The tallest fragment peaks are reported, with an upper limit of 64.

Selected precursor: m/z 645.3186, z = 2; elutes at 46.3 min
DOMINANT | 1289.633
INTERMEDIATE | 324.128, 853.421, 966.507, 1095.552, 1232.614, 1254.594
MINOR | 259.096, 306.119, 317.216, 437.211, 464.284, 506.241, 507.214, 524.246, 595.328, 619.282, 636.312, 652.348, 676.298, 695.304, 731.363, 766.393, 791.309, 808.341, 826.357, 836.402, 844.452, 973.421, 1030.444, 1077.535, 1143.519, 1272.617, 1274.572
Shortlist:
1) GHELSNGMFGIK	0.99
Calculated monoisotopic mass: 1288.6234 Da | Error: -0.6 ppm | Share of listed intensity explained: 84% | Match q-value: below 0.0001 | Organism: Flavobacterium johnsoniae | Measured neutral mass: 1288.623 Da | Order taken from the database: none
Ion assignments:
- b3-H2O, 306.119
- y3, 317.216
- b3, 324.128
- b4, 437.211
- y4, 464.284
- b5-H2O, 506.241
- b10-NH3²⁺, 507.214
- b5, 524.246
- y5, 595.328
- precursor-H2O²⁺, 636.312
- y6, 652.348
- b7, 695.304
- y7, 766.393
- b8-H2O, 808.341
- b8, 826.357
- y8-NH3, 836.402
- y8, 853.421
- y9, 966.507
- b9, 973.421
- b10, 1030.444
- y10-H2O, 1077.535
- y10, 1095.552
- b11, 1143.519
- y11, 1232.614
- precursor, 1289.633

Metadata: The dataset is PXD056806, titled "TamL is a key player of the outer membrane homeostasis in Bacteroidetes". The sample under study is from Flavobacterium johnsoniae. Conditions of this sample: medium: CYE medium. The sample was digested using trypsin. The mass spectrometer was timsTOF Pro.